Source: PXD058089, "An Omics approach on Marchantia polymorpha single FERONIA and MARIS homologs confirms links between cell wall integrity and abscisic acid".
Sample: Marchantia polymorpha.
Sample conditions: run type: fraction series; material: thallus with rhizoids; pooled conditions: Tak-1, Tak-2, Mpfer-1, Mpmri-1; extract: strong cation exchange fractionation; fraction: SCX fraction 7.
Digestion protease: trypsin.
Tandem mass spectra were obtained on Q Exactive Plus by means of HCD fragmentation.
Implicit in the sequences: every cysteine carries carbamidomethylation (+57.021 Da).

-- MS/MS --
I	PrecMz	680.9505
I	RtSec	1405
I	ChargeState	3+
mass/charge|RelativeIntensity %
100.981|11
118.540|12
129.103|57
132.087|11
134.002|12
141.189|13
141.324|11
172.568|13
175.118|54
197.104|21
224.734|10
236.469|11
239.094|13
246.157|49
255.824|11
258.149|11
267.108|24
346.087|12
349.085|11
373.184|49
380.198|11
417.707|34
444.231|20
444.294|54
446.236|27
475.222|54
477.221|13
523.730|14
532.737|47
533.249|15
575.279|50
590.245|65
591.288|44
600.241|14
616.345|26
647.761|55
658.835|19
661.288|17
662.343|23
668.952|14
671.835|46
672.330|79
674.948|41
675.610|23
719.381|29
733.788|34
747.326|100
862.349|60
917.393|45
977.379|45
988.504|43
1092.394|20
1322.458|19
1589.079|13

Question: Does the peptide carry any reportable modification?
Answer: Negative.

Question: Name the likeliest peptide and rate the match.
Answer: GRETFKDDDDDGDEAEAR, probability 99%

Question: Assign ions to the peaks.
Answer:
y1: 175.12
y2: 246.16
y4: 446.24
y5: 575.28
y7: 747.33
y8: 862.35
y9: 977.38
y10: 1092.39
y12: 1322.46
b5: 591.29
b6: 719.38
b7^2: 417.71
b8^2: 475.22
b9^2: 532.74
b10^2: 590.25
b11^2: 647.76
b13^2: 733.79
b2-17: 197.10
b9-18^2: 523.73
precursor-18^3: 674.95
internal DDD: 346.09
Probably co-isolated: RTDSPTGSDVAVR (2+, m/z 680.85): b3 373.18, y4 444.29, b9 917.39, y10 988.50